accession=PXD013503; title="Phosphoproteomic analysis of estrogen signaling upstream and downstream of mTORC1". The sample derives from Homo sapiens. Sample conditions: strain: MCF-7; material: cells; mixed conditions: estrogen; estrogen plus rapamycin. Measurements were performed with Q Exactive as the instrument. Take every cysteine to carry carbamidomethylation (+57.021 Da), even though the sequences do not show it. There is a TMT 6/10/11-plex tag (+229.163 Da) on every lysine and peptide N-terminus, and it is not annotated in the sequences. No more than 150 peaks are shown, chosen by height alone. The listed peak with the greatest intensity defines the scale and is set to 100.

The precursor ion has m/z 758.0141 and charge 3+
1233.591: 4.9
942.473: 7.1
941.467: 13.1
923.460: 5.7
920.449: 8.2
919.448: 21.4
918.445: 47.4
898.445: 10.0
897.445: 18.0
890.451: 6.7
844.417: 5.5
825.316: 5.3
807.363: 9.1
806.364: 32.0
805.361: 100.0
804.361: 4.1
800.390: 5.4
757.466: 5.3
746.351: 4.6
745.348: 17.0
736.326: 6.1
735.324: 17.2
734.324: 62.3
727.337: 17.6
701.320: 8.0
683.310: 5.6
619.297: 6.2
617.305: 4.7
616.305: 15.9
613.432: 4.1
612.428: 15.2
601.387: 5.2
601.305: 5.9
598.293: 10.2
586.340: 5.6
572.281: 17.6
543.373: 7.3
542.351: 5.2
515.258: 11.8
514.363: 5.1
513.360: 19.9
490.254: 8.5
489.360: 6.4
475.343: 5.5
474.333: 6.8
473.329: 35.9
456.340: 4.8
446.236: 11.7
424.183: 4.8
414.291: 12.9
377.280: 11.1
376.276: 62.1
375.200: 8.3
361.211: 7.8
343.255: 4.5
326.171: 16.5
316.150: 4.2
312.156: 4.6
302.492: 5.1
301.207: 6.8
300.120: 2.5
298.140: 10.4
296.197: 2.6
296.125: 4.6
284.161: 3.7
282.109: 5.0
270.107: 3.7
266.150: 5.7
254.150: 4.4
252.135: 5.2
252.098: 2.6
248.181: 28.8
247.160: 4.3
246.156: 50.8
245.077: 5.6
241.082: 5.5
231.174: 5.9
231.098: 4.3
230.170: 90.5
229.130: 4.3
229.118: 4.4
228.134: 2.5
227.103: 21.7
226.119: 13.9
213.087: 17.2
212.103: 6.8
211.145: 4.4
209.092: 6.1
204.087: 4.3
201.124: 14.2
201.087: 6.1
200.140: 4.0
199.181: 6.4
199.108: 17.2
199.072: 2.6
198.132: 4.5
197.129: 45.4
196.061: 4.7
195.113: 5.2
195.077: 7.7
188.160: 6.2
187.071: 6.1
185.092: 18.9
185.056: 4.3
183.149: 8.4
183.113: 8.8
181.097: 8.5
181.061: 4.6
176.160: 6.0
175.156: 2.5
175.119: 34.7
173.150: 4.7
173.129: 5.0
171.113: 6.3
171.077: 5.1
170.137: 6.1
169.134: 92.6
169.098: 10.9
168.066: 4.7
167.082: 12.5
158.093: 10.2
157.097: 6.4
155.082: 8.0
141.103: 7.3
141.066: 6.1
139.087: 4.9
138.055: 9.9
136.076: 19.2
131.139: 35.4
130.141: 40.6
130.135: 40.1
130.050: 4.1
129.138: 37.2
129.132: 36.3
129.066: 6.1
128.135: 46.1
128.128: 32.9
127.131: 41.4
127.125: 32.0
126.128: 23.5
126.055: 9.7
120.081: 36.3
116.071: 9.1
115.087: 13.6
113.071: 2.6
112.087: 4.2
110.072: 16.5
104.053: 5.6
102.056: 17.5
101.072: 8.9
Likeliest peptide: MEEDALLSDPVETS[Phospho]AEAR
Confidence: probable, 95%
Theoretical neutral mass: 2271.0181 Da
Intensity explained: 52%
Measured neutral mass: 2271.020 Da
Peak assignments: 805.361 [b_5]; 230.170 [whole tag]; 734.324 [b_4]; 246.156 [y_2]; 918.445 [b_6]; 128.135 [tag reporter]; 127.131 [tag reporter]; 130.141 [tag reporter]; 130.135 [tag reporter]; 129.138 [tag reporter]; 129.132 [tag reporter]; 131.139 [tag reporter]; 175.119 [y_1]; 128.128 [tag reporter]; 127.125 [tag reporter]; 806.364 [b_5 13C]; 126.128 [tag reporter]; 919.448 [b_6 13C]; 102.056 [imm. E]; 735.324 [b_4 13C]; 745.348 [y_7-H3PO4]; 326.171 [int PVE]; 616.305 [y_6-H3PO4]; 941.467 [y_9-H3PO4]; 515.258 [y_5-H3PO4]; 446.236 [y_4]; 298.140 [int LSD-H2O]; 158.093 [y_1-NH3]; 807.363 [b_5 13C2]; 490.254 [b_2]; 375.200 [y_3]; 920.449 [b_6 13C2]; 361.211 [b_1]; 942.473 [y_9-H3PO4 13C]; 890.451 [a_6]; 619.297 [b_3]; 736.326 [b_4 13C2]; 231.174 [whole tag 13C]; 104.053 [imm. M]; 844.417 [y_8-H3PO4]; 825.316 [y_7-H2O]; 282.109 [int SDP-H2O]; 1233.591 [b_9]; 617.305 [y_6-H3PO4 13C]; 312.156 [int DPV]; 746.351 [y_7-H3PO4 13C]; 247.160 [y_2 13C]; 229.130 [y_2-NH3]; 316.150 [int LSD]; 112.087 [imm. R-NH3]; 300.120 [int SDP]